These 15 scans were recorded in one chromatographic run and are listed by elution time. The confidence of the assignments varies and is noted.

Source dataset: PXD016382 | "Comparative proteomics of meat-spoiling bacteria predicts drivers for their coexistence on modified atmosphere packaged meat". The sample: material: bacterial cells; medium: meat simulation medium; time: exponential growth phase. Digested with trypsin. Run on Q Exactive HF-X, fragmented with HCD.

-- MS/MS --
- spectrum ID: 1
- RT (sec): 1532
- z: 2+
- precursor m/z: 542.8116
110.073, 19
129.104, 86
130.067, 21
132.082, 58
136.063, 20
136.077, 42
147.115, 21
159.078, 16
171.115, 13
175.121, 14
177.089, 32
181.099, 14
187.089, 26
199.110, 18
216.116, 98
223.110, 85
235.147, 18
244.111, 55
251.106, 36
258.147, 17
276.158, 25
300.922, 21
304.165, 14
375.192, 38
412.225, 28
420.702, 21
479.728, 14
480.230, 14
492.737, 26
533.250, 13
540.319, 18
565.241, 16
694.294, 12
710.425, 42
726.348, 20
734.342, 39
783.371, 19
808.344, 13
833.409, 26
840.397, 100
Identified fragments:
177.089  y2
375.192  y4
171.115  b2
710.425  b8
159.078  y2-H2O
276.158  b6-NH3++
Proposed peptide: VAKPATAAPTTG (prob. 0.50)

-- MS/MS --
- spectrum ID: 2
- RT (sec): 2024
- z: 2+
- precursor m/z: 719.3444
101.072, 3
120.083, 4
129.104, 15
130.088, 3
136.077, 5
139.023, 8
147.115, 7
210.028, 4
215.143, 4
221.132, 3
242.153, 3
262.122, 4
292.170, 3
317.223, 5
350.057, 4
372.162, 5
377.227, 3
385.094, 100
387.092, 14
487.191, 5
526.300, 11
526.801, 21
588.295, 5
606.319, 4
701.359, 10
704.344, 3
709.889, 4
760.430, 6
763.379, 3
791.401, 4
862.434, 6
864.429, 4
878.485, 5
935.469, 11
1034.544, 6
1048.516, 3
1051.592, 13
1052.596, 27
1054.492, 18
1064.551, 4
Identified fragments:
147.115  y1
791.401  y8
862.434  y9
130.088  y1-NH3
372.162  b3-H2O
487.191  b4-H2O
215.143  a2
Proposed peptide: EIM(ox)DAANDTGASVK (prob. 0.50) or EIM(ox)DAAN(deam)NTGSAVK (prob. 0.05) or EIM(ox)DAANN(deam)TGSAVK (prob. 0.05)

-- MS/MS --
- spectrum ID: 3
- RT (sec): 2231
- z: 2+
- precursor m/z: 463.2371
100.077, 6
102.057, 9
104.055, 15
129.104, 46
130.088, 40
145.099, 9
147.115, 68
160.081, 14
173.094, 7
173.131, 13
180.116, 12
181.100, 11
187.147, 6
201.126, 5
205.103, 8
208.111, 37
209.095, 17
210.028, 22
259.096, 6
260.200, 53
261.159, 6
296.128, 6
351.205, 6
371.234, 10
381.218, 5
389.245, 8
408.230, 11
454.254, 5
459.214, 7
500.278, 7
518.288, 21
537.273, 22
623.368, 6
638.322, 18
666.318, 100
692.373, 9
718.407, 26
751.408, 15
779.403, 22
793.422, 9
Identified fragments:
147.115  y1
692.373  y6
793.422  y7
130.088  y1-NH3
205.103  a2
104.055  immonium M
Proposed peptide: MTTELAMK with an M+1 precursor (prob. 0.60)

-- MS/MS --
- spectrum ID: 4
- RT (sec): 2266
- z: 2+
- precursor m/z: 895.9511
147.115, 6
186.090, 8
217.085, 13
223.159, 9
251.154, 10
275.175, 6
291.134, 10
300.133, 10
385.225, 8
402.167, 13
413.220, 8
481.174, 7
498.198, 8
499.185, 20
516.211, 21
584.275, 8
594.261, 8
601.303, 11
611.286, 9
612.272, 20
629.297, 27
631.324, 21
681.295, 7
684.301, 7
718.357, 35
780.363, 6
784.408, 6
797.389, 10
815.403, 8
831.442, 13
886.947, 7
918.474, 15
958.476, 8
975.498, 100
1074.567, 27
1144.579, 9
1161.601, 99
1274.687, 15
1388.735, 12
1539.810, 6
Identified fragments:
147.115  y1
275.175  y2
631.324  y6
718.357  y7
831.442  y8
918.474  y9
975.498  y10
1074.567  y11
1161.601  y12
1274.687  y13
1388.735  y14
217.085  b2
402.167  b4
516.211  b5
629.297  b6
815.403  b8
385.225  y3-H2O
958.476  y10-NH3
1144.579  y12-NH3
498.198  b5-H2O
499.185  b5-NH3
611.286  b6-H2O
612.272  b6-NH3
797.389  b8-H2O
601.303  a6
186.090  int(GQ)
300.133  int(GQN)
413.220  int(GQNI)
Proposed peptide: TDGQNISVGSLSGGNQQK with an M+1 precursor (prob. 0.99)
Order not fixed by the main ion series: T1-D2, G3-Q4, G13-Q16

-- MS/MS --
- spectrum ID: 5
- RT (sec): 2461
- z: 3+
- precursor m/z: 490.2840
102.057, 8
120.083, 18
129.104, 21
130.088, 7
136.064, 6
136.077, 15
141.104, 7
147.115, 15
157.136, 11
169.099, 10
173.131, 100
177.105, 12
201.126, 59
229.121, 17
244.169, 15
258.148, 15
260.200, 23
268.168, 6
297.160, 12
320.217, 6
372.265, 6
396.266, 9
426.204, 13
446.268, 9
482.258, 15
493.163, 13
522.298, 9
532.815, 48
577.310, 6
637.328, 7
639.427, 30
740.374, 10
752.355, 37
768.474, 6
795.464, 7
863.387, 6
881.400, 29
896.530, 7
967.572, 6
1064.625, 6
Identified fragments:
147.115  y1
244.169  y2
372.265  y3
639.427  y6
320.217  y6++
768.474  y7
896.530  y8
967.572  y9
1064.625  y10
532.815  y10++
201.126  b2
258.148  b3
129.104  y1-H2O
130.088  y1-NH3
173.131  a2
141.104  int(PA-CO)
169.099  int(PA)
268.168  int(PGI)
297.160  int(PAQ)
396.266  int(PGIK)
426.204  int(PAQE)
102.057  immonium E
120.083  immonium F
Proposed peptide: SIGFPAQEPGIKPK (prob. 0.99)
Species: Leuconostoc gelidum; Order not fixed by the main ion series: S1-I2, P9-I11

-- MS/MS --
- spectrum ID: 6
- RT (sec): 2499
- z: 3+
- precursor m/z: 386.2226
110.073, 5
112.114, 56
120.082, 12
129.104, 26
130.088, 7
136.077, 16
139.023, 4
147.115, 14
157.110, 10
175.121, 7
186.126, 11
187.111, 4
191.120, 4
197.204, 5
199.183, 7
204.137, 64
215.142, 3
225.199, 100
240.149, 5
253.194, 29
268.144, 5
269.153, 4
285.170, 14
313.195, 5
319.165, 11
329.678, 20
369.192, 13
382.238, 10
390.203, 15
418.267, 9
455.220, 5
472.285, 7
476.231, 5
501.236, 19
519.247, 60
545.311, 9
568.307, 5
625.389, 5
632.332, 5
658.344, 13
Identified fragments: no assignments
Proposed peptide: unassigned

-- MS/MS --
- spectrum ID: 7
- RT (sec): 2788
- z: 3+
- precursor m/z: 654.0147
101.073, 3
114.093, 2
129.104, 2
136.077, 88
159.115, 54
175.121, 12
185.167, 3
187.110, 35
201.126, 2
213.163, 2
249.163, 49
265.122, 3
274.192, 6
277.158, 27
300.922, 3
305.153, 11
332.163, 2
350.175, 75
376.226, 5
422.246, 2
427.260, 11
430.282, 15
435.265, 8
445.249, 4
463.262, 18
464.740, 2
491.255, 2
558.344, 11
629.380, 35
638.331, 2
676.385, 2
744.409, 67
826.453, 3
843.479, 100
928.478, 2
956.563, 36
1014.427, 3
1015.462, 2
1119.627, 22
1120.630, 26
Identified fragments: no assignments
Proposed peptide: no confident match

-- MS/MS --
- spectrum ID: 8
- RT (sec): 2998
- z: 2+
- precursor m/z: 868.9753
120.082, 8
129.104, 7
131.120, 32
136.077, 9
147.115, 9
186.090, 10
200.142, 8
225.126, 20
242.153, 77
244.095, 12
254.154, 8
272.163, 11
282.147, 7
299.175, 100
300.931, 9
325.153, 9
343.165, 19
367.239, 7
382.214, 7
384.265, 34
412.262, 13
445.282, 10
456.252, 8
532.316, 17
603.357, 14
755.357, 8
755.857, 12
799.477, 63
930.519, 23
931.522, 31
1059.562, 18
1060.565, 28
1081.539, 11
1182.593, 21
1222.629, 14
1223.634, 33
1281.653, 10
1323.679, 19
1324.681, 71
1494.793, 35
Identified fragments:
147.115  y1
445.282  y4
532.316  y5
603.357  y6
799.477  y8
930.519  y9
1059.562  y10
1222.629  y11
1323.679  y12
242.153  b2
299.175  b3
412.262  b4
129.104  y1-H2O
225.126  b2-NH3
282.147  b3-NH3
384.265  a4
186.090  int(QG)
254.154  int(GIT-H2O)
272.163  int(GIT)
136.077  immonium Y
931.522  y9 iso1
1060.565  y10 iso1
1223.634  y11 iso1
1324.681  y12 iso1
Proposed peptide: LQGITYEMPVASAQVK with an M+2 precursor (prob. 0.99)
Species: Leuconostoc gelidum; Order not fixed by the main ion series: L1-Q2, P9-V10, A13-V15

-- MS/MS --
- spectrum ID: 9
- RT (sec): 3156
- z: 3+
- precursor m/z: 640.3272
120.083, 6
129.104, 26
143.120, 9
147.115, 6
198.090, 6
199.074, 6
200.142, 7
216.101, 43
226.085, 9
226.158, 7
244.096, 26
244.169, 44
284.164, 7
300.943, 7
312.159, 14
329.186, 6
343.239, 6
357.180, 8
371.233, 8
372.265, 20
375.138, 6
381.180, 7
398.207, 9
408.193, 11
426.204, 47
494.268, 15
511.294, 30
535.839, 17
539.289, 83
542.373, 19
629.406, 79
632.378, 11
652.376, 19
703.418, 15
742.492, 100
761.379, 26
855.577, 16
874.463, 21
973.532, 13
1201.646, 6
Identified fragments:
761.379  y6
874.463  y7
973.532  y8
1201.646  y10
244.096  b2
375.138  b3
226.085  b2-H2O
216.101  a2
Proposed peptide: NEMTLQDIVIGQTHYR with an M+1 precursor (prob. 0.80) or NEMTLQ(deam)DIVIGQTHYR (prob. 0.10)
Either deamidation, or the instrument picked a heavier isotope.
Species: Leuconostoc gelidum

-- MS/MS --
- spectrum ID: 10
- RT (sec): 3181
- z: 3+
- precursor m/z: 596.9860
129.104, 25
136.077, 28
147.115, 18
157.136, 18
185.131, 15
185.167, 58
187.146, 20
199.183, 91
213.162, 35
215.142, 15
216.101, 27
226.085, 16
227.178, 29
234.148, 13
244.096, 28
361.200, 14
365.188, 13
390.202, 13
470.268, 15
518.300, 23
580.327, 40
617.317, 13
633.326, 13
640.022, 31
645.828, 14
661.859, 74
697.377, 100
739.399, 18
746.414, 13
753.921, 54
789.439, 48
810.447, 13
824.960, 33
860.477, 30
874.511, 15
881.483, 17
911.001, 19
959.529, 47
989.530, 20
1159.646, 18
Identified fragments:
147.115  y1
234.148  y2
365.188  y3
617.317  y11++
645.828  y12++
213.162  b2
129.104  y1-H2O
185.167  a2
Proposed peptide: VLVDAGPFSGHMIVMSK with an M+1 precursor (prob. 0.90)
Species: Leuconostoc gelidum; Order not fixed by the main ion series: V1-L2, V3-A5, P7-V14

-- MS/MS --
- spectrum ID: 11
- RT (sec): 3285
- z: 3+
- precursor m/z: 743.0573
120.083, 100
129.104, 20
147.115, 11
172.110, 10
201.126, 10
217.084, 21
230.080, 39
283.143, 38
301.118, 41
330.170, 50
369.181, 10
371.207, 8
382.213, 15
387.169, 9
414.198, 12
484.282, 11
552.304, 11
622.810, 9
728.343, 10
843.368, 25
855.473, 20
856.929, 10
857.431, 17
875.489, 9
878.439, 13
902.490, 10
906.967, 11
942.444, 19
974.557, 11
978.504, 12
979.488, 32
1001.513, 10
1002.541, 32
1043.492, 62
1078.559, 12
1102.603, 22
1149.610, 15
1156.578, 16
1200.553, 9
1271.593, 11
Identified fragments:
147.115  y1
878.439  y7
979.488  y8
1078.559  y9
855.473  b8
1002.541  b9
1149.610  b10
129.104  y1-H2O
382.213  y6-H2O++
120.083  immonium F
Proposed peptide: KVQLVGDDFFVTN(-nh3)TQYLEK (prob. 0.25) or KVQLVGDDFFVTNTQ(-nh3)YLEK (prob. 0.10)
The doubt is over which residue is modified.

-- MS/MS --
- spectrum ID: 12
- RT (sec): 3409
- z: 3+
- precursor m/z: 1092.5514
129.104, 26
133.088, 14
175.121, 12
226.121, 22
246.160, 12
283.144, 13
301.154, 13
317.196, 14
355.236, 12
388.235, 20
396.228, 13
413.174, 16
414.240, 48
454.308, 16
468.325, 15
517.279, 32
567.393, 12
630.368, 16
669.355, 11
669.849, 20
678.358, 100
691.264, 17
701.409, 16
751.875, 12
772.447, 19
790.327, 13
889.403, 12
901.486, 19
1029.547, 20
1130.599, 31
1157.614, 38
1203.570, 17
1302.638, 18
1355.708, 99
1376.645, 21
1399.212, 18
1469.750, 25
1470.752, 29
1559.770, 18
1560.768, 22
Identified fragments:
175.121  y1
246.160  y2
317.196  y3
388.235  y4
517.279  y5
630.368  y6
701.409  y7
772.447  y8
901.486  y9
1029.547  y10
1130.599  y11
1355.708  y13
678.358  y13++
751.875  y14++
1559.770  y15
301.154  b3
414.240  b4
1203.570  b11
1302.638  b12
669.355  y13-H2O++
669.849  y13-NH3++
283.144  b3-H2O
396.228  b4-H2O
226.121  int(PQ)
413.174  int(PDAE)
691.264  int(PDAEYD)
1560.768  y15 iso1
Proposed peptide: GDKIPDAEYDVVIEAVGM(ox)PQTQEAAIEAAAR with an M+2 precursor (prob. 0.99)
Species: Leuconostoc gelidum; Order not fixed by the main ion series: G1-K3, P5-V11, I13-V16, P19-Q20

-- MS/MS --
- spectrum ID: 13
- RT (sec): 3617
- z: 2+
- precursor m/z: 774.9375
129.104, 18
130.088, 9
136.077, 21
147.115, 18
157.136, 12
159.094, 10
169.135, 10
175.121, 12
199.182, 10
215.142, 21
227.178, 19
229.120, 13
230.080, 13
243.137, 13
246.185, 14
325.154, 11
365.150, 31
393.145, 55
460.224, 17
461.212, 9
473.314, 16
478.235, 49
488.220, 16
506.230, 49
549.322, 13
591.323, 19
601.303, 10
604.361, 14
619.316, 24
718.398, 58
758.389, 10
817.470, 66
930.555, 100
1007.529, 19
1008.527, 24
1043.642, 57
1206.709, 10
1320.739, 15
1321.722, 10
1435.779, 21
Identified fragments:
147.115  y1
246.185  y2
473.314  y5
604.361  y6
718.398  y7
817.470  y8
930.555  y9
1043.642  y10
1206.709  y11
1320.739  y13
1435.779  y14
229.120  b2
506.230  b5
619.316  b6
129.104  y1-H2O
130.088  y1-NH3
325.154  b4-H2O
488.220  b5-H2O
601.303  b6-H2O
478.235  a5
591.323  a6
199.182  int(IL-CO)
227.178  int(IL)
230.080  int(N(deam)GG)
393.145  int(N(deam)GGY)
136.077  immonium Y
Proposed peptide: IN(deam)GGYILVNMGGLVK (prob. 0.99)
Order not fixed by the main ion series: G11-L13

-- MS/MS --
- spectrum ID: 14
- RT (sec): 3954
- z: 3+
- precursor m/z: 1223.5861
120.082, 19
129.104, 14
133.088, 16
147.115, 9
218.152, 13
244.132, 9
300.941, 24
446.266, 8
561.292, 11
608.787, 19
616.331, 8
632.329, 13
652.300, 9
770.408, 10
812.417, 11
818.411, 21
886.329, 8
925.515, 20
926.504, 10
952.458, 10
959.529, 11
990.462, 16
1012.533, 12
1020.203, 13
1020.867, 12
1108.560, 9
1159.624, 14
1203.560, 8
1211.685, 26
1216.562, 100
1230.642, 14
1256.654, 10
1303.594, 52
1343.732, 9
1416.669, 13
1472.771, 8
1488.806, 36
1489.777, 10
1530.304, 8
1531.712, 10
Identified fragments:
147.115  y1
218.152  y2
446.266  y4
561.292  y5
632.329  y6
818.411  y7
990.462  y9
1216.562  y11
608.787  y11++
1303.594  y12
652.300  y12++
1416.669  y13
1531.712  y14
812.417  b8
925.515  b9
1012.533  b10
1159.624  b11
1230.642  b12
1343.732  b13
1472.771  b14
129.104  a2
244.132  a3
120.082  immonium F
Proposed peptide: GVDKPTDVISFALEEGDDTFDLSPEGDWADDIAK with an M+1 precursor (prob. 0.99)
Species: Leuconostoc gelidum; Order not fixed by the main ion series: G1-V8, E15-F20, P24-E25, G26-D27, D31-I32

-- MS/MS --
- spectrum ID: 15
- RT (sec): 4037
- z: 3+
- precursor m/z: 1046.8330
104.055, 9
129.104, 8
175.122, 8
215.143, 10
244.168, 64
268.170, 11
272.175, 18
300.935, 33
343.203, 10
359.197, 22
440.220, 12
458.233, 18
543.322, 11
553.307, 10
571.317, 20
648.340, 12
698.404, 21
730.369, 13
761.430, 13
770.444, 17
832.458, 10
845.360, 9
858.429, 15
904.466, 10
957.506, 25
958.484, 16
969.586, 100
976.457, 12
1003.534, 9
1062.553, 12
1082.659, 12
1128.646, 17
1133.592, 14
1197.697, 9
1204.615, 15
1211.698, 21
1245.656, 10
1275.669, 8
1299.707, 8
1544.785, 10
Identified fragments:
244.168  y2
359.197  y3
730.369  y6
858.429  y7
957.506  y8
215.143  b2
976.457  b9
129.104  y1-H2O
845.360  b8-H2O
104.055  immonium M
Proposed peptide: ITEDSDTTLVEEM(ox)IEDENVVQEEIDPK with an M+2 precursor (prob. 0.85)
Species: Leuconostoc gelidum; Order not fixed by the main ion series: I1-T2, E3-L9, V10-V19, E22-I24, P26-K27